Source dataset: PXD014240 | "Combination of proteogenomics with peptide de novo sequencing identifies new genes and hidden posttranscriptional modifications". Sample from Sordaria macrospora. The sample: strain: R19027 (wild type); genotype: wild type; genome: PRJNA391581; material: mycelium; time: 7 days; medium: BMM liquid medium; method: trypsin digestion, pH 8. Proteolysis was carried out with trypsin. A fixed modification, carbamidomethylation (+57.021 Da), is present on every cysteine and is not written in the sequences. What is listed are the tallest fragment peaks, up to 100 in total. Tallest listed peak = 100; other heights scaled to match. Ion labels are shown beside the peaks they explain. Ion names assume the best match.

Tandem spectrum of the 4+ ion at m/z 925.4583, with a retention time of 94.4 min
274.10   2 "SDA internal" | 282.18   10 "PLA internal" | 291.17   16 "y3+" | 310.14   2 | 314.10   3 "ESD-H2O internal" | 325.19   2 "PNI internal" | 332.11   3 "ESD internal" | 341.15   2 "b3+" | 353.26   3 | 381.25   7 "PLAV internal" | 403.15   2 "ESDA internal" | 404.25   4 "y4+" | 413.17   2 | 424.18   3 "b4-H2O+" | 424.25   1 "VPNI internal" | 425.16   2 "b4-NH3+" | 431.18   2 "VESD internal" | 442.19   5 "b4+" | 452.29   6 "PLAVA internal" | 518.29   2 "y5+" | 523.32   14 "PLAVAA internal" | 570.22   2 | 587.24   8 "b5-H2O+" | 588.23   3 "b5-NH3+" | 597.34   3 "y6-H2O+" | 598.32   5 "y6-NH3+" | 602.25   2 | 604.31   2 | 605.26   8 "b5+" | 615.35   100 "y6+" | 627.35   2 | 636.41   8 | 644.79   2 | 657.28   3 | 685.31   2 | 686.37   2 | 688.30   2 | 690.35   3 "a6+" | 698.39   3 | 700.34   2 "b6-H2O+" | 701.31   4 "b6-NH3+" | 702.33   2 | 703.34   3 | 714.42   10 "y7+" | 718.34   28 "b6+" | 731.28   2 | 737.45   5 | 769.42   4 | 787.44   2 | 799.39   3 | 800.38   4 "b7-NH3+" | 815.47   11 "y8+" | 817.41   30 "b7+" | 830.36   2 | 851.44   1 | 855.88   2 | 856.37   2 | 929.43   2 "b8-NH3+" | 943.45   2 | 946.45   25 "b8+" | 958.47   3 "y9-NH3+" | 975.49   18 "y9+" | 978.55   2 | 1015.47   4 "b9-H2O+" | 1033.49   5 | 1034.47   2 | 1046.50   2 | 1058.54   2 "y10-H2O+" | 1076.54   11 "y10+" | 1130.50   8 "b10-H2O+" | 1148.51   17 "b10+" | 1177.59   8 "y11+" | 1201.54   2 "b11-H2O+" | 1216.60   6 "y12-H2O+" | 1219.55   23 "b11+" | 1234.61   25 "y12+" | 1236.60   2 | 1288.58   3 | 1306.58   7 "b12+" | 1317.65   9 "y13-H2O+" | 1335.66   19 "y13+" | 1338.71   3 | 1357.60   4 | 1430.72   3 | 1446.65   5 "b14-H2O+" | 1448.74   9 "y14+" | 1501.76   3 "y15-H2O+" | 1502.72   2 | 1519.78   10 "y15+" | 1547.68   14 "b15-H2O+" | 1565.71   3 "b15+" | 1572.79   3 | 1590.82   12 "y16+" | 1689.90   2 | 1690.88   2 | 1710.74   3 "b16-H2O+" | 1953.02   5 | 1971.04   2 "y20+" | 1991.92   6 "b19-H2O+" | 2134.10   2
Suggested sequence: NPETYIVESDASSATYPLAVAAITGTTCTVPNIGSK - 99%
Modified residues: only the fixed ones; Calculated mass: 3697.8033 Da; Explained intensity: 84%; Bonds covered: 25 of 35; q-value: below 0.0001